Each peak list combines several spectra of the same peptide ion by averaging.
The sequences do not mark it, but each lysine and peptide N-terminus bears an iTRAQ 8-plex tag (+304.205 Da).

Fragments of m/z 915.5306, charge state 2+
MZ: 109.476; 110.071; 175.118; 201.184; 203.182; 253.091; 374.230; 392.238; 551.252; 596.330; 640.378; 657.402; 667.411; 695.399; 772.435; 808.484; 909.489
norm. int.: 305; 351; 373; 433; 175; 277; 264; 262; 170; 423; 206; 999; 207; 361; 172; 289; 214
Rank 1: SFGVLIHDQGIALR, 99%
Modifications: only the fixed ones
Monoisotopic mass: 1829.0466 Da
Intensity explained: 75%
Cleavages seen: 8 of 13
Taxon: Arabidopsis thaliana
Order taken from the database: F2-G3, Q9-L13
Interpreted peaks: 110.071 [imm(H)] | 175.118 [y1] | 253.091 [internal HD] | 392.238 [b1] | 596.330 [b3] | 640.378 [y6-NH3] | 657.402 [y6] | 667.411 [a4] | 695.399 [b4] | 772.435 [y7] | 808.484 [b5] | 909.489 [y8]

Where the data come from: Organism(s): Arabidopsis thaliana. Precursors were fragmented using HCD.